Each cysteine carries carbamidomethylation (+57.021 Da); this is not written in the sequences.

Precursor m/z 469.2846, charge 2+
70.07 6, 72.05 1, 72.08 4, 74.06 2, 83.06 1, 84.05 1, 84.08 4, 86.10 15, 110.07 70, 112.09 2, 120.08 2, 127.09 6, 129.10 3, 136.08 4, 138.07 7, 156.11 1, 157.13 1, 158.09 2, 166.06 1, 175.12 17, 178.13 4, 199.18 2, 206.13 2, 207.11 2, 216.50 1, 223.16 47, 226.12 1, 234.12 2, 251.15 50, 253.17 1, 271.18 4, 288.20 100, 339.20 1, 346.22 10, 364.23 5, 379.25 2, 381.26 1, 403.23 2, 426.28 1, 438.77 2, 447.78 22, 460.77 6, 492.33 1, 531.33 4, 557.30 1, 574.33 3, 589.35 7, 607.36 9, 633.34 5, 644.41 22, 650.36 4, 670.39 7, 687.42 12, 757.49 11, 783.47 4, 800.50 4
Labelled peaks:
y1: 175.12
y2: 288.20
y3: 403.23
y4: 574.33
y5: 687.42
y6: 800.50
b2: 251.15
b3: 364.23
b5: 650.36
y1-NH3: 158.09
y2-NH3: 271.18
y4-NH3: 557.30
y5-NH3: 670.39
y6-NH3: 783.47
b3-H2O: 346.22
b5-NH3: 633.34
a2: 223.16
prec-NH3 2+: 460.77
L/I immonium: 86.10
H immonium: 110.07
R-NH3 immonium: 112.09
Peptide: HLLK[Carbamyl]DIR, probable
Molecular formula: C41H72N14O11
Calculated monoisotopic mass: 936.5505 Da
Intensity explained: 72%
Bonds covered: 6 of 6
Precursor neutral mass: 936.555 Da
Residues the ladder does not order: none

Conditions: The sample comes from Methanococcus maripaludis. Enzyme: trypsin. The mass spectrometer used was Q Exactive, with HCD as the fragmentation method.